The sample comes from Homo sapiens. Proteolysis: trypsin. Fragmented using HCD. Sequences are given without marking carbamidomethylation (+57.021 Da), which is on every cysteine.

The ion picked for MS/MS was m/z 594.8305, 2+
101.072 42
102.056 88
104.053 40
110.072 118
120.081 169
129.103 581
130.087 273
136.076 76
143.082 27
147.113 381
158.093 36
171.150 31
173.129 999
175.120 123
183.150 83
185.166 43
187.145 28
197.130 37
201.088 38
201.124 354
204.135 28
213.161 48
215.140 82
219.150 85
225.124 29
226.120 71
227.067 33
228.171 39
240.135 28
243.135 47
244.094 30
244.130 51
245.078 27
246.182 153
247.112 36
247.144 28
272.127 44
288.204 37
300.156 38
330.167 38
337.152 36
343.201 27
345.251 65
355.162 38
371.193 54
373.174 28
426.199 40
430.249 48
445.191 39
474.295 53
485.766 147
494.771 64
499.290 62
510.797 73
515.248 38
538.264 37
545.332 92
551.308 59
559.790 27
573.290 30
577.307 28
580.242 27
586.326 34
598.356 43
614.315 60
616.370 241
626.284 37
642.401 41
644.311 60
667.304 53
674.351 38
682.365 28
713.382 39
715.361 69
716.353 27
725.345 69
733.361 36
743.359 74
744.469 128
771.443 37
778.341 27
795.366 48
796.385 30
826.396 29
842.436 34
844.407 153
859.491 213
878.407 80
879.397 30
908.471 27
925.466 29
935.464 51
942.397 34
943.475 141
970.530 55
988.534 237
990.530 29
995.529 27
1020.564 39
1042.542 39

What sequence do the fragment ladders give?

The precursor at m/z 594.8305 with charge 2+ has a neutral mass of 1187.646 Da.

y ions: C-terminus first, starting mass water plus a proton (19.018):
y1 147.113: +128.095 = K
y2 246.182: +99.069 = V
y3 345.251: +99.069 = V
y4 474.295: +129.044 = E
y5 545.332: +71.037 = A
y6 616.370: +71.038 = A
y7 744.469: +128.099 = K
y8 859.491: +115.022 = D
y9 988.534: +129.043 = E
Mass difference, last y ion to MH+: 200.12 = possibly L/I + S, or T + V

From a start of one proton (1.007), the b ions read from the N-terminal end:
b2 201.124: +200.117 = possibly L/I + S, or T + V
b3 330.167: +129.043 = E
b4 445.191: +115.024 = D
b5 573.290: +128.099 = K
b7 715.361: +142.071 = a mass that would fit A + A
b8 844.407: +129.046 = E
b9 943.475: +99.068 = V
b10 1042.542: +99.067 = V
MH+ less water exceeds the last b ion by 128.10, corresponding to K

Result: <200.117>EDKAAEVVK, incomplete where a mass is shown.

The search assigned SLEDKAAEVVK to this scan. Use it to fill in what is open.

The gap of 200.117 is SL, calculated 200.116.
The whole peptide comes to 1187.640 Da, against 1187.646 measured.

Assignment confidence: secure, 99%
Labelled peaks:
102.056 imm. E
129.103 y1-H2O
130.087 y1-NH3
143.082 internal-AA
147.113 y1
173.129 a2
201.088 internal-AE
201.124 b2
215.140 internal-LE-CO
225.124 internal-LE-H2O
227.067 internal-ED-H2O
228.171 y2-H2O
243.135 internal-LE
244.130 internal-DK
245.078 internal-ED
246.182 y2
272.127 internal-AAE
300.156 internal-AEV
330.167 b3
345.251 y3
355.162 internal-EDK-H2O
371.193 internal-AAEV
373.174 internal-EDK
430.249 y8++
445.191 b4
474.295 y4
485.766 y9-H2O++
494.771 y9++
545.332 y5
551.308 y10++
573.290 b5
598.356 y6-H2O
616.370 y6
715.361 b7
744.469 y7
826.396 b8-H2O
844.407 b8
859.491 y8
925.466 b9-H2O
943.475 b9
970.530 y9-H2O
988.534 y9
1042.542 b10